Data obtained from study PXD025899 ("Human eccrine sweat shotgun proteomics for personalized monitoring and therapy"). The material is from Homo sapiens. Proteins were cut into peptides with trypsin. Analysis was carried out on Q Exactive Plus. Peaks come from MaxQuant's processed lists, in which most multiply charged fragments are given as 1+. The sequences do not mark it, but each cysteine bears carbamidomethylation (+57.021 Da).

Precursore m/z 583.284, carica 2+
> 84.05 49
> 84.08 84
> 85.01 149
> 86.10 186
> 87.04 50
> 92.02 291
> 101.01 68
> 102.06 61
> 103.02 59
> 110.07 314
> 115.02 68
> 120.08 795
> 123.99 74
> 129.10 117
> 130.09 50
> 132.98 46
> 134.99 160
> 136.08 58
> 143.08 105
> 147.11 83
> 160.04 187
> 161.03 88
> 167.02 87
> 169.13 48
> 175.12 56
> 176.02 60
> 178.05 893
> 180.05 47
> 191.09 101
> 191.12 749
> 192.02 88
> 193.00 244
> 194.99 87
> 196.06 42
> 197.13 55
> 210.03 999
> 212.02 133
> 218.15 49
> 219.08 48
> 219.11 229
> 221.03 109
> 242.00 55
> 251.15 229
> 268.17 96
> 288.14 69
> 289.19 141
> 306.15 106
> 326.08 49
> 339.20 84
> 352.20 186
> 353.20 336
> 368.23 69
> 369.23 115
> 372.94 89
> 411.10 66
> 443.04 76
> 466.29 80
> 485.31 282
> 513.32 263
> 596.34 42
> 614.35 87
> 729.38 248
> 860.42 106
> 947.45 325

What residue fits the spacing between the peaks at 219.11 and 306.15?
It works out to 87.04, which fits serine (S) (residue mass 87.03).

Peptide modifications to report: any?
No.

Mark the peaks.
147.11 is y(1) +K | 218.15 is y(2) +A | 289.19 is y(3) +A | 485.31 is y(5) +PV | 614.35 is y(6) +E | 729.38 is y(7) +D | 860.42 is y(8) +M | 947.45 is y(9) +S | 219.11 is b(2) +AF | 306.15 is b(3) +S | 129.10 is y(1)-H2O | 130.09 is y(1)-NH3 | 596.34 is y(6)-H2O | 288.14 is b(3)-H2O | 191.12 is a(2) | 268.17 is internal PVA | 339.20 is internal PVAA | 84.05 is Imm-E-H2O | 84.08 is Imm-K-NH3 | 102.06 is Imm-E | 120.08 is Imm-F

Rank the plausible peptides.
  AFSMDEPVAAK (99%)

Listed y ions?
y1, y2, y3, y5, y6, y7, y8 and y9.

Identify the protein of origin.
G-protein coupled receptor family C group 5 member C (GPRC5C, Q9NQ84), residues 342 to 352.

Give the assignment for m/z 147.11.
m/z 147.11 is y(1): the last residue (K), charge 1+.